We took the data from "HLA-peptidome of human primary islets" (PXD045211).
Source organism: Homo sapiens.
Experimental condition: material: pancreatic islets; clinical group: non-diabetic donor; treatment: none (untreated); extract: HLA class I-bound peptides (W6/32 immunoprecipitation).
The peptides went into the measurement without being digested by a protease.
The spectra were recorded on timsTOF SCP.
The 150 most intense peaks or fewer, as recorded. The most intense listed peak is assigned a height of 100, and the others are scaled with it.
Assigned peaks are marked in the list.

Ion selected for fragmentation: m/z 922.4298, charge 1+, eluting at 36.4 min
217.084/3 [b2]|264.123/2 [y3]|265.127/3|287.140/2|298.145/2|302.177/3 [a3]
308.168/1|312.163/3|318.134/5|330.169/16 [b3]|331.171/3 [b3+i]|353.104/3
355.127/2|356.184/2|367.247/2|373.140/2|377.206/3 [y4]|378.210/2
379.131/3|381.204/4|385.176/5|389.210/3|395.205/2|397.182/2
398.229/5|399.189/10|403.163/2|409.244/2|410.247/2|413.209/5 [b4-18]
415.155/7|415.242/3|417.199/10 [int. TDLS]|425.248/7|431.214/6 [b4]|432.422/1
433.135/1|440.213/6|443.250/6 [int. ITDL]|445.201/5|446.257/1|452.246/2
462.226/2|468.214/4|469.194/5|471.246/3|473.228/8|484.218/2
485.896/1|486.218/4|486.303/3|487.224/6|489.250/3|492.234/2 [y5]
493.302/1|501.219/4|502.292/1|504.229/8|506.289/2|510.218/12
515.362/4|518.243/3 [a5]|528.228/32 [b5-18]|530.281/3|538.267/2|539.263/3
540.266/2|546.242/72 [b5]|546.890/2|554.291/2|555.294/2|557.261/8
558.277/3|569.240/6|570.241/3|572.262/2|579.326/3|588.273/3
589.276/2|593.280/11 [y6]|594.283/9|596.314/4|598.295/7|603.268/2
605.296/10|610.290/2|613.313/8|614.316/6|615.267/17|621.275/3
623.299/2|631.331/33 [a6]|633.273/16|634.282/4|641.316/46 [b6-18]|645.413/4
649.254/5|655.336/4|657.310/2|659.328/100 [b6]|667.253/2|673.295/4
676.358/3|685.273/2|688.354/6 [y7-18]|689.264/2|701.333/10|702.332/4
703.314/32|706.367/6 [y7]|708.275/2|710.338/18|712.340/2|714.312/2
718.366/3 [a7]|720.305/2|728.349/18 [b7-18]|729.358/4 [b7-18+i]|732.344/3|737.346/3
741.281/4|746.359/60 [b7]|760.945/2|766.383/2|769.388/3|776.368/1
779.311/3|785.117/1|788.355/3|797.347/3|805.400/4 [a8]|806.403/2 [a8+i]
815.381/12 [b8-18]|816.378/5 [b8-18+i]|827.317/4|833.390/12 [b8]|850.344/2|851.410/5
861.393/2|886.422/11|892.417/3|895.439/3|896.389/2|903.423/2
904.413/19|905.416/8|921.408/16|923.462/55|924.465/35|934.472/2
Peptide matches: {"SEITDLSSA": "good, 90%"}
Mods: none | Formula: C37H63N9O18 | Calculated mass: 921.4291 Da | Matched intensity: 45% | Cleavages seen: 7 of 8 | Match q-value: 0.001 | Source protein: Trafficking kinesin-binding protein 2 (TRAK2, O60296) | Residues: 539-547 | Species: Homo sapiens | Precursor neutral mass: 921.423 Da | Order not shown by the fragments: S1-E2